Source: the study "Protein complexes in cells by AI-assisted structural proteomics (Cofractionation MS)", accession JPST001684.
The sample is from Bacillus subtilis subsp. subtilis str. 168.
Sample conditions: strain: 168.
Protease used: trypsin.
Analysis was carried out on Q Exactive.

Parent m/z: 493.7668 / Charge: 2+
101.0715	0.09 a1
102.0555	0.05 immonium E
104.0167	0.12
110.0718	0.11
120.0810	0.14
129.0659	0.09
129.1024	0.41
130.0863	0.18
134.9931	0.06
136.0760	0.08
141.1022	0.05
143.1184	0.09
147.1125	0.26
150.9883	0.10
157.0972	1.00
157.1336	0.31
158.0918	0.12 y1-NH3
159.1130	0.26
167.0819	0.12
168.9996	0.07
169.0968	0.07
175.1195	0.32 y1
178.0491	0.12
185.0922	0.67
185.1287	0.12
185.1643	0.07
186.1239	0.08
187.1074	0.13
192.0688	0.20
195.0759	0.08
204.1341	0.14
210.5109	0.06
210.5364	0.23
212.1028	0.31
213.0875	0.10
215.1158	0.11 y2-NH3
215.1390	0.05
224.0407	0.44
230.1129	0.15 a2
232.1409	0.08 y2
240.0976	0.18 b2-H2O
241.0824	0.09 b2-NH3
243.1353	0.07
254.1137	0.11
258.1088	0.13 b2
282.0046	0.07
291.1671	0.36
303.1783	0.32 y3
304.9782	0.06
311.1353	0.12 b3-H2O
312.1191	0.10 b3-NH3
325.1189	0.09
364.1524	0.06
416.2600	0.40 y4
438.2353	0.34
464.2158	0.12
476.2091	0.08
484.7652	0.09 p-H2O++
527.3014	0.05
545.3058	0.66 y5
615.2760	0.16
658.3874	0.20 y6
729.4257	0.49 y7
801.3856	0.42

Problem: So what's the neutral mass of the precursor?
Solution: Applying (m/z − 1.00728) × 2 yields 985.519 Da.

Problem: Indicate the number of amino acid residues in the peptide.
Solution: Length: 9 residues.

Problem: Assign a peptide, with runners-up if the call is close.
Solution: QEALEIAGR [firm]

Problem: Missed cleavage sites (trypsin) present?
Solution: No, none.

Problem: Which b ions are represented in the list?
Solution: b2.

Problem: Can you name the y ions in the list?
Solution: y1, y2, y3, y4, y5, y6 and y7.